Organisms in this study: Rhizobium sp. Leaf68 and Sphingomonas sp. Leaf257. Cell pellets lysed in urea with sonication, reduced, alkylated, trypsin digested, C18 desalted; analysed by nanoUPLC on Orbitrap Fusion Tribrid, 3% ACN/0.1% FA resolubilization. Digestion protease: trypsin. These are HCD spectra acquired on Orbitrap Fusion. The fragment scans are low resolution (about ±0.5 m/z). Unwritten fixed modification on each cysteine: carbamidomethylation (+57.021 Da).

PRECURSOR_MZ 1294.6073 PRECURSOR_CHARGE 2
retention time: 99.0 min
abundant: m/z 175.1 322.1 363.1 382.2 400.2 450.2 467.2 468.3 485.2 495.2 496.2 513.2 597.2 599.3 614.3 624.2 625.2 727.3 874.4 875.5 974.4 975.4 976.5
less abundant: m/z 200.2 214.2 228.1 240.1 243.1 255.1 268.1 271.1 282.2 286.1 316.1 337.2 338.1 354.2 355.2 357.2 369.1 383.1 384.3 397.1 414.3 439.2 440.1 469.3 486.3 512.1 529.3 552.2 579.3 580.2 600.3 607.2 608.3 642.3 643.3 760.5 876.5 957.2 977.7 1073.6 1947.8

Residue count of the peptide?
Number of residues: 22.

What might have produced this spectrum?
EGVNIEPENQTMASITFQNYFR
Est. probability: 0.99

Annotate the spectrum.
* 175.1 = y1
* 268.1 = b3-H2O
* 286.1 = b3
* 322.1 = y2
* 382.2 = b4-H2O
* 400.2 = b4
* 467.2 = y3-H2O
* 485.2 = y3
* 486.3 = y3 isotope
* 495.2 = b5-H2O
* 513.2 = b5
* 599.3 = y4
* 600.3 = y4 isotope
* 624.2 = b6-H2O
* 642.3 = b6
* 727.3 = y5
* 874.4 = y6
* 974.4 = y16²⁺

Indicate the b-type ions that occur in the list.
b3, b4, b5 and b6.

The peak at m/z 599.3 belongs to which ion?
What appears at m/z 599.3 is y4, namely the last 4 residues (NYFR), charge 1+.